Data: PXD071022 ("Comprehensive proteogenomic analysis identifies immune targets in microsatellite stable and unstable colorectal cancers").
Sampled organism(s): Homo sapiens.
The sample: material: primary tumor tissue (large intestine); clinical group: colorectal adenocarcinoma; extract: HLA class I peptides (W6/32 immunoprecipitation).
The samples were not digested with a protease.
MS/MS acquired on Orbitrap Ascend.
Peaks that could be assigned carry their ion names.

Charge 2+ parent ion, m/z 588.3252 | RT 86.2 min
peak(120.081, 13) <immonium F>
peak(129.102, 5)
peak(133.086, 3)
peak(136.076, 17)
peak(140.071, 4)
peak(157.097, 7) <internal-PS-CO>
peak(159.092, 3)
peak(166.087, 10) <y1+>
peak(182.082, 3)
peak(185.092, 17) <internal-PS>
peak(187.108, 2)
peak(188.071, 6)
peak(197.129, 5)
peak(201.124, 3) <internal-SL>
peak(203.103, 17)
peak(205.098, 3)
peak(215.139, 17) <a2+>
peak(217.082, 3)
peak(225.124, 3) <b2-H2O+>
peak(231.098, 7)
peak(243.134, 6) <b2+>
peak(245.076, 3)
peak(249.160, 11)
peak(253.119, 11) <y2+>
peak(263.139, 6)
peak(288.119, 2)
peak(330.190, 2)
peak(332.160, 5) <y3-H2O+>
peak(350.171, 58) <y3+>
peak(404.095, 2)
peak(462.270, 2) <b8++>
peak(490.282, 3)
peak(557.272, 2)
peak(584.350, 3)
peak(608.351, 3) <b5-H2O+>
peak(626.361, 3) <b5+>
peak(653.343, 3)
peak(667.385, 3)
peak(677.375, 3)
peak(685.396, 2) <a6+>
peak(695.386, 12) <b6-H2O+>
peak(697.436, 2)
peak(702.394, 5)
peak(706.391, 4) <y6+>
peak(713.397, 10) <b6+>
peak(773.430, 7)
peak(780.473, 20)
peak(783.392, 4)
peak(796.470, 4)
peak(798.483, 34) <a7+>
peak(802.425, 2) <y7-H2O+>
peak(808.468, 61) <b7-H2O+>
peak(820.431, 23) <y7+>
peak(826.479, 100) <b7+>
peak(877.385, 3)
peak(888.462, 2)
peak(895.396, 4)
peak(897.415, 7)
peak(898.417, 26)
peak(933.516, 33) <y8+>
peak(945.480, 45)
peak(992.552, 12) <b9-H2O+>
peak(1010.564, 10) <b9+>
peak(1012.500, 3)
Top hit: ELINRSLPSF (firm)
Elemental formula: C53H86N14O16 | Monoisotopic mass: 1174.6346 Da | Precursor error: +1.0 ppm | Bonds covered: 8 of 9 | Species: Homo sapiens | Observed mass: 1174.636 Da | Stretches of unproven order: E1-L2